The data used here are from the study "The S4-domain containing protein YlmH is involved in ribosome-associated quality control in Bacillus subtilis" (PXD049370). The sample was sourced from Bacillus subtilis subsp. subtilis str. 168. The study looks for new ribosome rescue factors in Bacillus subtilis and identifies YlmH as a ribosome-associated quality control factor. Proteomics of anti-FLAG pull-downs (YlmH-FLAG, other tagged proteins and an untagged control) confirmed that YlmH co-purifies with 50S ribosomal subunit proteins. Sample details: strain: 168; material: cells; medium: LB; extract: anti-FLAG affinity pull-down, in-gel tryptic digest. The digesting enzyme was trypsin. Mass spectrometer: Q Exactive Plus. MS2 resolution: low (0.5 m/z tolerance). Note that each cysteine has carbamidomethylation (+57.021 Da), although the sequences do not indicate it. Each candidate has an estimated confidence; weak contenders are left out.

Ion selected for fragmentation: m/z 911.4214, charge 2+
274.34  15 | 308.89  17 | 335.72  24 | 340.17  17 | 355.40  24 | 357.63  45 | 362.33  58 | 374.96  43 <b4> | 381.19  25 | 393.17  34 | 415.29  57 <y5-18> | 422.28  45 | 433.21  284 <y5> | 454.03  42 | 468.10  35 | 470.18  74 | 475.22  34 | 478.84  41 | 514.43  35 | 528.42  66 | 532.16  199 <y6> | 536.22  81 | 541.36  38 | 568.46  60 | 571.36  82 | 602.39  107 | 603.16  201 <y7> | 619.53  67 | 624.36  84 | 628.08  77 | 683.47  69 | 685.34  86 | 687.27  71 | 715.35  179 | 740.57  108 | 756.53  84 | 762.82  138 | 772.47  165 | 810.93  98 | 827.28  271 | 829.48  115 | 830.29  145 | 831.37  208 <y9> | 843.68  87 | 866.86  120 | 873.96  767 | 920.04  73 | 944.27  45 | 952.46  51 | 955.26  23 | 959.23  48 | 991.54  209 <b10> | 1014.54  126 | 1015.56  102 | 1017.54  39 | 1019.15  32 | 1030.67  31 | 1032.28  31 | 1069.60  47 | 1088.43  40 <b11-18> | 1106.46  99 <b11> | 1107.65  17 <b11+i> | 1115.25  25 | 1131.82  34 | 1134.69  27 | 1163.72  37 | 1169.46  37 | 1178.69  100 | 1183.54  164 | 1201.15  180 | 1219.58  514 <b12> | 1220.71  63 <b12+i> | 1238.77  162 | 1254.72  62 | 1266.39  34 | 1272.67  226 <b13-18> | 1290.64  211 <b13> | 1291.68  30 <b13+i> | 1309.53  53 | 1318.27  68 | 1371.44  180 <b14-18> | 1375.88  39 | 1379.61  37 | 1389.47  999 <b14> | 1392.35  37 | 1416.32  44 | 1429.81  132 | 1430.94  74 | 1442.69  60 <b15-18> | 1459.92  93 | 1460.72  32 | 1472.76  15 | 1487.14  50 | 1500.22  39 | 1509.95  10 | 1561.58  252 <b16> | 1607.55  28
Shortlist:
  SGETEDSTIADIAVATNAG, 0.99
Molecular formula: C73H120N20O34 | Theoretical neutral mass: 1820.8276 Da | Precursor error: +0.4 ppm | Share of listed intensity explained: 39% | Measured neutral mass: 1820.828 Da | Order taken from the database: S1-T4, E5-A10, A15-T16, N17-G19